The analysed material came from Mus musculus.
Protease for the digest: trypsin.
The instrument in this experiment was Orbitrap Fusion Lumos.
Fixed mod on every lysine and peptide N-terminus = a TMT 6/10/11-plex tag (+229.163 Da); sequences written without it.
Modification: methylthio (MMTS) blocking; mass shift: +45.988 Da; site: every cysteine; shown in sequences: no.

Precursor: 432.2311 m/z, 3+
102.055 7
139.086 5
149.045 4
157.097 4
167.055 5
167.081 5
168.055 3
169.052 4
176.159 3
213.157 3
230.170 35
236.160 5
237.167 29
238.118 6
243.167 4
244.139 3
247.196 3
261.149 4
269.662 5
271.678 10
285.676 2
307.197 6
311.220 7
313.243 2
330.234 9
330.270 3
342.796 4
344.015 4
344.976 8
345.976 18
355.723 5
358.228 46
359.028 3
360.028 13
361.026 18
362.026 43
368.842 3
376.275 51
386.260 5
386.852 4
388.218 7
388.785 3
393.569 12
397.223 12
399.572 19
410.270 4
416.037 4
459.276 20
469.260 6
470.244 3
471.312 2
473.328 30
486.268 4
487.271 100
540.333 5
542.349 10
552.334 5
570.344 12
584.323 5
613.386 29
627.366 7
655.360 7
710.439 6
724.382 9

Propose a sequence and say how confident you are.
- QEPAS(+79.97)PK, 0.99

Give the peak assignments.
b2 (487.271), y1 (376.275), b1 (358.228), tag ion (230.170), y2 (473.328), y2^2 (237.167), y4-H3PO4 (613.386), a2 (459.276), p-H3PO4^3 (399.572), y3-H3PO4 (542.349), y3-H3PO4^2 (271.678), b5-H3PO4 (724.382), a1 (330.234), Imm-E (102.055), b4 (655.360), a4 (627.366), y4-H3PO4^2 (307.197), b2-H2O (469.260), y5-H3PO4 (710.439), b3 (584.323), y5-H3PO4^2 (355.723), b2-NH3 (470.244)

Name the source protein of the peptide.
Nuclear receptor coactivator 2 (Ncoa2, Q61026), residues 732 to 738.